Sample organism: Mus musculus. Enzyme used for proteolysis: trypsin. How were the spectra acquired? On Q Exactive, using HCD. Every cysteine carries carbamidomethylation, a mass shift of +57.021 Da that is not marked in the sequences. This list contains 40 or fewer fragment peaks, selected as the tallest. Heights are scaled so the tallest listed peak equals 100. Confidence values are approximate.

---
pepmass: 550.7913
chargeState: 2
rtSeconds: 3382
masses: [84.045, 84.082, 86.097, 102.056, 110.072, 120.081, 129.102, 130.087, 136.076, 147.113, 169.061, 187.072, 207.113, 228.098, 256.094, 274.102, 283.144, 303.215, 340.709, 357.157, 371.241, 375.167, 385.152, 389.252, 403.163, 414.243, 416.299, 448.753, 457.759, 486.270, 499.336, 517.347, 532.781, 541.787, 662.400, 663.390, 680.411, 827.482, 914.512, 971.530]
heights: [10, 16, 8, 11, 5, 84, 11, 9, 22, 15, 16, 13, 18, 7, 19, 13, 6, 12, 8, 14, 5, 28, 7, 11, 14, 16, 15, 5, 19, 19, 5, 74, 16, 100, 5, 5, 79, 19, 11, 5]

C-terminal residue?
K, that is, lysine.

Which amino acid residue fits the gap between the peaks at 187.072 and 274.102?
The gap amounts to 87.030; the matching residue is serine (S) at residue mass 87.032.

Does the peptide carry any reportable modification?
No, none.

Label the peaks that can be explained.
541.787 precursor-H2O++, 120.081 imm(F), 680.411 y5, 517.347 y4, 136.076 imm(Y), 827.482 y6, 486.270 y8++, 457.759 y7++, 256.094 b3-H2O, 414.243 y6++, 84.082 imm(K-NH3), 169.061 b2-H2O, 416.299 y3, 147.113 y1, 403.163 b4-H2O, 187.072 b2, 274.102 b3, 303.215 y2, 129.102 y1-H2O, 914.512 y7, 102.056 a1, 84.045 imm(E-H2O), 130.087 y1-NH3, 86.097 imm(L/I), 340.709 y5++, 371.241 int. TLR, 663.390 y5-NH3, 448.753 y7-H2O++, 499.336 y4-H2O, 662.400 y5-H2O, 971.530 y8

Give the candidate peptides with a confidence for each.
EGSFYTLRK (very strong, 99%)

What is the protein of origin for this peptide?
UDP-glucuronosyltransferase 1A1 (Ugt1a1, Q63886), residues 72 to 80; number of other genes with the same peptide: 1.

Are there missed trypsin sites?
After R8; 1 in total.